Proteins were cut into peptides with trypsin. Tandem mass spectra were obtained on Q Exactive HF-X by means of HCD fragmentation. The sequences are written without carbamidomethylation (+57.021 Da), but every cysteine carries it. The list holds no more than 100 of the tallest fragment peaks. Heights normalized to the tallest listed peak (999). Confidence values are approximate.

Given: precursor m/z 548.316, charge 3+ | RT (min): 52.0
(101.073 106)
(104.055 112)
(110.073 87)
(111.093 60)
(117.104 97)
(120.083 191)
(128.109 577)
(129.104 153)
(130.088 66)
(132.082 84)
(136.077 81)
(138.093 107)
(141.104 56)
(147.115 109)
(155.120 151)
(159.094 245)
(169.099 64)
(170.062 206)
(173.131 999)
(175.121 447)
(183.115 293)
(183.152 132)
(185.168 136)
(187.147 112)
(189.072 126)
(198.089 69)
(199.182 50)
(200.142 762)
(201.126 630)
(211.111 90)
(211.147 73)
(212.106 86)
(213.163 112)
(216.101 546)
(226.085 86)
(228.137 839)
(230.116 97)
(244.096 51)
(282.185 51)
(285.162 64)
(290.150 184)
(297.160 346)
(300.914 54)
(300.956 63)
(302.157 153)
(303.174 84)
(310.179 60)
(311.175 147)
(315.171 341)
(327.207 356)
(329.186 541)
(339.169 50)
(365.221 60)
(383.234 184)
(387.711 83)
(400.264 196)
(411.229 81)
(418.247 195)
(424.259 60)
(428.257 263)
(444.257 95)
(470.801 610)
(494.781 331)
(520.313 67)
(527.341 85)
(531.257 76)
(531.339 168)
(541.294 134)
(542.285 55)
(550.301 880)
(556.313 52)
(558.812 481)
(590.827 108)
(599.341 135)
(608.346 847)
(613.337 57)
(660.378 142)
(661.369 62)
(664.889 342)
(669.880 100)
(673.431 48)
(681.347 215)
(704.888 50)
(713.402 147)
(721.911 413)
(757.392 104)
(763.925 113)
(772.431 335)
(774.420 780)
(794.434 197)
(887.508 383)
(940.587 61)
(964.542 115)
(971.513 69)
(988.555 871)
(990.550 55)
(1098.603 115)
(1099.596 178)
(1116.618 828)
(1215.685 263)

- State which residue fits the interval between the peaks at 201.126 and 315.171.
  Difference 114.045, in line with asparagine (N) (residue mass 114.043).

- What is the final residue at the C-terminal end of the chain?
  Residue: arginine (R).

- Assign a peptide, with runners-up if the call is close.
  VTNLVQTINELKDR
Assignment confidence: 99%
Not ruled out: -

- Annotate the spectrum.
  m/z 101.073: Imm-Q
m/z 173.131: a2
m/z 175.121: y1
m/z 183.115: b2-H2O
m/z 185.168: LV-CO internal
m/z 198.089: TN-H2O internal
m/z 200.142: NL-CO internal
m/z 201.126: b2
m/z 212.106: QT-H2O internal
m/z 213.163: LV internal
m/z 216.101: TN internal
m/z 226.085: NE-H2O internal
m/z 228.137: NL internal
m/z 230.116: QT internal
m/z 244.096: NE internal
m/z 290.150: y2
m/z 297.160: b3-H2O
m/z 311.175: TNL-H2O internal
m/z 315.171: b3
m/z 327.207: NLV internal
m/z 329.186: TNL internal
m/z 387.711: y6++
m/z 400.264: a4
m/z 411.229: b4-NH3
m/z 418.247: y3
m/z 428.257: b4
m/z 444.257: y7++
m/z 494.781: y8++
m/z 550.301: y9-NH3++
m/z 558.812: y9++
m/z 599.341: y10-H2O++
m/z 608.346: y10++
m/z 660.378: y5
m/z 664.889: y11++
m/z 713.402: y12-NH3++
m/z 721.911: y12++
m/z 757.392: y6-NH3
m/z 763.925: y13-NH3++
m/z 772.431: y13++
m/z 774.420: y6
m/z 887.508: y7
m/z 988.555: y8
m/z 1098.603: y9-H2O
m/z 1099.596: y9-NH3
m/z 1116.618: y9
m/z 1215.685: y10

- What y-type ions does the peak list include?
  y1, y2, y3, y5, y6, y7, y8, y9, y10, y11, y12 and y13.

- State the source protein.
  23S rRNA (Guanosine(2251)-2'-O)-methyltransferase RlmB (rlmB, A0AAW9K8E5, Carnobacterium maltaromaticum), residues 162 to 175.